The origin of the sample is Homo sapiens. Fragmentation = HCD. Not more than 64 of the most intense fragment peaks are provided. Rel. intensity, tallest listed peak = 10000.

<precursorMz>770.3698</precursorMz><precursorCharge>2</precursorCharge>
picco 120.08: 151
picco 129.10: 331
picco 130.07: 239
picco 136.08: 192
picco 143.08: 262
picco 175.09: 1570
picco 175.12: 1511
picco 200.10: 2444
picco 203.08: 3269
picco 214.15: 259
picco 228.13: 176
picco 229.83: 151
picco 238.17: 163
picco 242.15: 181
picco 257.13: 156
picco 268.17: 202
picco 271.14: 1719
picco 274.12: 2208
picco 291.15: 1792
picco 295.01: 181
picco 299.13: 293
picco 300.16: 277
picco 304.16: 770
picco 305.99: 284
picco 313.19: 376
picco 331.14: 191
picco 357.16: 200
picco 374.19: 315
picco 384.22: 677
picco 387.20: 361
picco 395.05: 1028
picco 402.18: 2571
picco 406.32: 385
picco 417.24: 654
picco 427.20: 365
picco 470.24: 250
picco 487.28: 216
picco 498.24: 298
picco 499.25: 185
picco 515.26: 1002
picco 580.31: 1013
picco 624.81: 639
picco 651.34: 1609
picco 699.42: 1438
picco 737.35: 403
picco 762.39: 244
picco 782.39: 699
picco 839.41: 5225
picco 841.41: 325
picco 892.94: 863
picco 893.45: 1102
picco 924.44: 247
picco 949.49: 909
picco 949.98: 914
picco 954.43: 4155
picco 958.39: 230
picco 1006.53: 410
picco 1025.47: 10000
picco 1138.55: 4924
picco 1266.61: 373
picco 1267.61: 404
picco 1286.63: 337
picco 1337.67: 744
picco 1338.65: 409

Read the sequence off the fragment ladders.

Since the precursor at m/z 770.3698 has charge 2+, its neutral mass is 1538.725 Da.

y ions: C-terminus first, starting mass water plus a proton (19.018):
y1 175.12: +156.10 = R
y2 304.16: +129.04 = E
y3 417.24: +113.08 = L/I
y4 580.31: +163.07 = Y
y5 651.34: +71.03 = A
y6 782.39: +131.05 = M
y7 839.41: +57.02 = G
y8 954.43: +115.02 = D
y9 1025.47: +71.04 = A
y10 1138.55: +113.08 = L/I
y11 1266.61: +128.06 = Q
Last y -> MH+ (whole peptide): 273.12 = a gap (could be C(+57.02) + L/I, or S + W, in either order)

Beginning at a proton (1.007), read the b ions from the N-terminus:
b2 203.08: +202.07 = a gap (could be A + M, or D + S, in either order)
b3 274.12: +71.04 = A
b4 402.18: +128.06 = Q
b5 515.26: +113.08 = L/I

Sequence with mass gaps: <gap 202.07>AQLADGMAYLER. Mass does not tell L from I, so L stands for either.

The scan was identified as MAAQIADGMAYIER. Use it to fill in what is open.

Gap 202.07 -> MA (202.078)
Its calculated mass is 1538.722 Da, and the precursor gives 1538.725.

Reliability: 0.99
Labelled peaks:
136.08: immonium Y
143.08: int(AA)
175.09: a(2)
175.12: y(1)
200.10: int(AQ)
203.08: b(2)
214.15: int(QI-CO)
242.15: int(QI)
271.14: int(AAQ)
274.12: b(3)
300.16: int(IAD)
304.16: y(2)
313.19: int(AQI)
374.19: a(4)
384.22: int(AAQI)
402.18: b(4)
417.24: y(3)
498.24: b(5)-NH3
515.26: b(5)
580.31: y(4)
624.81: y(11)-H2O 2+
651.34: y(5)
782.39: y(6)
839.41: y(7)
954.43: y(8)
1025.47: y(9)
1138.55: y(10)
1266.61: y(11)
1267.61: y(11) isotope